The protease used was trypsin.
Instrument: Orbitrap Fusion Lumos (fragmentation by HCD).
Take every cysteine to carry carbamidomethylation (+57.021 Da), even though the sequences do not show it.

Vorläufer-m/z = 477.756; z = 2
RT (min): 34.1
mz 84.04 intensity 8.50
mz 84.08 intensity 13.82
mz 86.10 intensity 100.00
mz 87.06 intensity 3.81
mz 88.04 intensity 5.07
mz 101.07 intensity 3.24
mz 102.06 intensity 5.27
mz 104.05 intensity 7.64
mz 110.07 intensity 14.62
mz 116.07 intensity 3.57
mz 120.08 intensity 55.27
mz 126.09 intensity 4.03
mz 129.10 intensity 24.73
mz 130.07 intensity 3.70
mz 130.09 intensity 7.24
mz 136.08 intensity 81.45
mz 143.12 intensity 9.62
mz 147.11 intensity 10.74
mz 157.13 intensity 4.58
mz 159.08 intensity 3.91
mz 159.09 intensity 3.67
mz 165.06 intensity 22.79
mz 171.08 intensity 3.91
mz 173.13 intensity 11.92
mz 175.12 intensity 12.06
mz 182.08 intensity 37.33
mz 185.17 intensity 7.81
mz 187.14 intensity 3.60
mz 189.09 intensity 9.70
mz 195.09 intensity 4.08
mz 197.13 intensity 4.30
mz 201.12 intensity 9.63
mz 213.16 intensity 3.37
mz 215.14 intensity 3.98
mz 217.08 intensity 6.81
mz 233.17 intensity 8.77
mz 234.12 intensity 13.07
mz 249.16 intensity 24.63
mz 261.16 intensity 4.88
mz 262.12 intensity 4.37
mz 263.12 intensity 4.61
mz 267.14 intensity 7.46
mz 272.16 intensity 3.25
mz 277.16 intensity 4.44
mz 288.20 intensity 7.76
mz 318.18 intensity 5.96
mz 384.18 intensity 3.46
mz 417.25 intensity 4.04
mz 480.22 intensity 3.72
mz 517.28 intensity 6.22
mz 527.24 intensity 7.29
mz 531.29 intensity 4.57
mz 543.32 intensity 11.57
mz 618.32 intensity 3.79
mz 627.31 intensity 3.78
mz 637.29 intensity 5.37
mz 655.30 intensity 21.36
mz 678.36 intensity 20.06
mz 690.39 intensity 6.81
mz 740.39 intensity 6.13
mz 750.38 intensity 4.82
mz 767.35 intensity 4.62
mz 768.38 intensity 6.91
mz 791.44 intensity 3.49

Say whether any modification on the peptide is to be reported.
No modification to report.

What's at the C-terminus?
Residue: lysine (K).

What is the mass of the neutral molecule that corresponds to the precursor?
Neutral mass: 953.497 Da; formula: (m/z − 1.00728) × 2.

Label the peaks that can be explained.
147.11 is y1 +K; 261.16 is y3 +GG; 318.18 is y4 +G; 417.25 is y5 +V; 531.29 is y6 +N; 678.36 is y7 +F; 791.44 is y8 +L; 277.16 is b2 +YL; 129.10 is y1-H2O; 130.09 is y1-NH3; 249.16 is a2; 234.12 is int FN-CO; 262.12 is int FN; 84.08 is immonium K-NH3; 86.10 is immonium L/I; 87.06 is immonium N; 120.08 is immonium F; 136.08 is immonium Y

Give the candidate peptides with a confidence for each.
YLFNVGGGK
Est. probability: 0.99

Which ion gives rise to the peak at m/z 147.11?
Peak at m/z 147.11, assigned y1: the last residue (K), charge 1+.